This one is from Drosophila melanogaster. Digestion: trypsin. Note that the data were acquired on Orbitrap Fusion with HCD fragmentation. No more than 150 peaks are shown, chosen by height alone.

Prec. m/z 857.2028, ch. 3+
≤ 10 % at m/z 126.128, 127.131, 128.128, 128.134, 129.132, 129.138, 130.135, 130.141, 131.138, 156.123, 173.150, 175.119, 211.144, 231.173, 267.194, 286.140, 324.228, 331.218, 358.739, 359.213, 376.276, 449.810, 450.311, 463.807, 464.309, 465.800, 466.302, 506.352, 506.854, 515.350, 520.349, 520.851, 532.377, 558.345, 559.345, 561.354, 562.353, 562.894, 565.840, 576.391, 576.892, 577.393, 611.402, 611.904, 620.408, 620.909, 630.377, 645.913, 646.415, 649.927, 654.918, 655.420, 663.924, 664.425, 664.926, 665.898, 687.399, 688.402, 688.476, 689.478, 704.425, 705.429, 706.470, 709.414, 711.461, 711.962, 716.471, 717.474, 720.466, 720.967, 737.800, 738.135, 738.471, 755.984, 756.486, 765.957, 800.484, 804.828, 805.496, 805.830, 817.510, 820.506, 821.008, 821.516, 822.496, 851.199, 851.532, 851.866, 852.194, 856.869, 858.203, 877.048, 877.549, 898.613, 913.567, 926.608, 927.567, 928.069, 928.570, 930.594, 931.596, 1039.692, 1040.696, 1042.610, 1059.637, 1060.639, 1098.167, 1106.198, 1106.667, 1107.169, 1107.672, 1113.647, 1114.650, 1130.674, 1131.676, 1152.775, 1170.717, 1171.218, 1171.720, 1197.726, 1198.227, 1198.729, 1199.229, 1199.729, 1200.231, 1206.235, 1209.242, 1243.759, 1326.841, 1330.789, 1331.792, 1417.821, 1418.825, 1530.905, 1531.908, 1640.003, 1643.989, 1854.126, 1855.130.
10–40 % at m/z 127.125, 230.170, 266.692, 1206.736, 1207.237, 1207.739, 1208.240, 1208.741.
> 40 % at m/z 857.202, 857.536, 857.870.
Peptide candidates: {"[TMT6plex]-EK[TMT6plex]PIIISSIAELLGDRK[TMT6plex]": "confident, 99%"}
Calculated mass: 2568.5823 Da
Precursor mass error: +1.7 ppm
Share of listed intensity explained: 79%
Backbone bonds with an ion: 14 of 16
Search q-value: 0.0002
Protein match: Apolipophorins (apolpp, Q9V496)
Location: 1882-1898
Organism: Drosophila melanogaster
Precursor neutral mass: 2568.587 Da
Residues the ladder does not order: P3-I4, G14-D15
Marked peaks: 376.276 y1 +K[TMT6plex]; 532.377 y2 +R; 266.692 y2 2+; 704.425 y4 +GD; 817.510 y5 +L; 930.594 y6 +L; 465.800 y6 2+; 1059.637 y7 +E; 1130.674 y8 +A; 565.840 y8 2+; 1243.759 y9 +I; 1330.789 y10 +S; 665.898 y10 2+; 1417.821 y11 +S; 709.414 y11 2+; 1530.905 y12 +I; 765.957 y12 2+; 1643.989 y13 +I; 822.496 y13 2+; 1854.126 y15 +PI; 927.567 y15 2+; 1106.198 y16 2+ +K[TMT6plex]; 737.800 y16 3+; 359.213 b1 +[TMT6plex]-E; 716.471 b2 +K[TMT6plex]; 358.739 b2 2+; 926.608 b4 +PI; 463.807 b4 2+; 1039.692 b5 +I; 520.349 b5 2+; 1152.775 b6 +I; 576.892 b6 2+; 620.408 b7 2+ +S; 1326.841 b8 +S; 663.924 b8 2+; 720.466 b9 2+ +I; 755.984 b10 2+ +A; 1640.003 b11 +E; 820.506 b11 2+; 877.048 b12 2+ +L; 515.350 y2-NH3; 630.377 y3-NH3; 687.399 y4-NH3; 800.484 y5-NH3; 913.567 y6-NH3; 1042.610 y7-NH3; 1113.647 y8-NH3; 611.402 b7-H2O 2+; 654.918 b8-H2O 2+; 711.461 b9-H2O 2+; 331.218 a1; 688.476 a2; 898.613 a4; 851.199 p-H2O 3+; 857.202 p 3+; 211.144 int(PI); 286.140 int(LGD); 324.228 int(PII); 230.170 intact tag; 126.128 reporter; 127.125 reporter; 127.131 reporter; 128.128 reporter; 128.134 reporter; 129.132 reporter; 129.138 reporter; 130.135 reporter; 130.141 reporter; 131.138 reporter; 231.173 intact tag isotope; 267.194 y2 2+ isotope; 464.309 b4 2+ isotope; 466.302 y6 2+ isotope; 520.851 b5 2+ isotope; 577.393 b6 2+ isotope; 611.904 b7-H2O 2+ isotope; 620.909 b7 2+ isotope; 655.420 b8-H2O 2+ isotope; 664.425 b8 2+ isotope; 664.926 b8 2+ 2nd isotope; 688.402 y4-NH3 isotope; 689.478 a2 isotope; 705.429 y4 isotope; 711.962 b9-H2O 2+ isotope; 717.474 b2 isotope; 720.967 b9 2+ isotope; 738.135 y16 3+ isotope; 738.471 y16 3+ 2nd isotope; 756.486 b10 2+ isotope; 821.008 b11 2+ isotope; 821.516 b11 2+ 2nd isotope; 851.532 p-H2O 3+ isotope; 851.866 p-H2O 3+ 2nd isotope; 852.194 p-H2O 3+ 3rd isotope; 857.536 p 3+ isotope; 857.870 p 3+ 2nd isotope; 858.203 p 3+ 3rd isotope; 877.549 b12 2+ isotope; 928.069 y15 2+ isotope; 928.570 y15 2+ 2nd isotope; 931.596 y6 isotope; 1040.696 b5 isotope; 1060.639 y7 isotope; 1114.650 y8-NH3 isotope; 1131.676 y8 isotope; 1331.792 y10 isotope; 1418.825 y11 isotope; 1531.908 y12 isotope; 1855.130 y15 isotope